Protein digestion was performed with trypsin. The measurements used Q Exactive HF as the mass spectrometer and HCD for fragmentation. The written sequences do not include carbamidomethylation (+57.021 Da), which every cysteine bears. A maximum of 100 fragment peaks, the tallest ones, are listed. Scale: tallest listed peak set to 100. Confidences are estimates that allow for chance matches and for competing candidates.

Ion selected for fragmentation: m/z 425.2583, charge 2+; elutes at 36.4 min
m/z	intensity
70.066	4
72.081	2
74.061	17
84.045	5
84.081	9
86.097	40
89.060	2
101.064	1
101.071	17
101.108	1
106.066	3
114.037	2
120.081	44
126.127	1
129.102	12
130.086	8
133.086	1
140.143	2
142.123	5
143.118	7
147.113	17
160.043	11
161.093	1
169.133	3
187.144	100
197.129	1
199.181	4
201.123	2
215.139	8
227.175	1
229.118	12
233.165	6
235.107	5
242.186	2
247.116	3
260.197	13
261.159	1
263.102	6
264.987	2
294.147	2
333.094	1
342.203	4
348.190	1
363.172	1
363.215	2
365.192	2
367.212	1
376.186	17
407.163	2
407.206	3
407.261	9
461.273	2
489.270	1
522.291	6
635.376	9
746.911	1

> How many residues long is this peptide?
Residues: 7.

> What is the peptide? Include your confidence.
TLLDFLK 99%

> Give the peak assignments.
74.06,a1
84.08,imm K-NH3
86.10,imm L/I
101.11,imm K
120.08,imm F
129.10,y1-H2O
130.09,y1-NH3
147.11,y1
187.14,a2
197.13,b2-H2O
199.18,int. LL-CO
201.12,int. LD-CO
215.14,b2
227.18,int. LL
229.12,int. LD
233.17,int. FL-CO
235.11,int. DF-CO
242.19,y2-H2O
260.20,y2
261.16,int. FL
263.10,int. DF
342.20,int. LLD
376.19,int. LDF
407.26,y3
489.27,int. LLDF
522.29,y4
635.38,y5

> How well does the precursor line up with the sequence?
The computed m/z is 425.2577; the error is therefore +1.5 ppm.

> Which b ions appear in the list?
b2.

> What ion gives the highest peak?
The identity of the m/z 187.144 peak is a2: the first 2 residues (TL), charge 1+, minus CO.